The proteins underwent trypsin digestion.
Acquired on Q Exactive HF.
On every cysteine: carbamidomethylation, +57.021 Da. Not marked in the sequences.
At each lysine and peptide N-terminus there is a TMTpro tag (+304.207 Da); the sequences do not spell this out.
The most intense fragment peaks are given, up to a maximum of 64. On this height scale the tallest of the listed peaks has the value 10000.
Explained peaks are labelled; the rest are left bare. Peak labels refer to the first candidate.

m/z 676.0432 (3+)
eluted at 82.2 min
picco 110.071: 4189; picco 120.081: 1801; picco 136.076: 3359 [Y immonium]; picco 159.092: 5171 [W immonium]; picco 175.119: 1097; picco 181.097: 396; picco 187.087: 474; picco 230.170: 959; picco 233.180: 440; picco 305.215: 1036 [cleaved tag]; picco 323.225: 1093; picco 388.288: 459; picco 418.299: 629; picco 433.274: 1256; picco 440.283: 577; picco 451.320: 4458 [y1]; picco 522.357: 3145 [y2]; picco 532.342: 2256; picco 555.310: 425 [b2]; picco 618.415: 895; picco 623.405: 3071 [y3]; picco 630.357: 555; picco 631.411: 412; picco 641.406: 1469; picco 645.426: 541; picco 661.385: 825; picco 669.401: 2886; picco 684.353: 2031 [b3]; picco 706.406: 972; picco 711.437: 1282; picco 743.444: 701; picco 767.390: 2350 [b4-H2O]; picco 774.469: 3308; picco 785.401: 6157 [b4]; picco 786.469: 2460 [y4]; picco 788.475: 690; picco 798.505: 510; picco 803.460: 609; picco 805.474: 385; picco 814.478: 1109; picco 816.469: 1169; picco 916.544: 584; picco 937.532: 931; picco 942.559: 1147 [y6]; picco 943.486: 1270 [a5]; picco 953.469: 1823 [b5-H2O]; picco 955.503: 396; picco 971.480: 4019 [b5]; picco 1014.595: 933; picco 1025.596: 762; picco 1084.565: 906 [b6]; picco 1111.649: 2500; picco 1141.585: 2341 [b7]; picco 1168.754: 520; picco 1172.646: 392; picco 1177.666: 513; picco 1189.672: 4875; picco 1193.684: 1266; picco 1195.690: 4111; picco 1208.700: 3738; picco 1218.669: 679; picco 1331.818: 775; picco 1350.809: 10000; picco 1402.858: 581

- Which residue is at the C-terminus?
  It is lysine (K).

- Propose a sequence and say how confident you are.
  SYETWIGVYTAK
Estimated probability: 99%

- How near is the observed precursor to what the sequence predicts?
  The calculated m/z is 676.0429, so the error is +0.5 ppm.

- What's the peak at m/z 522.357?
  You are looking at y2 at m/z 522.357, which corresponds to the last 2 residues (AK), charge 1+.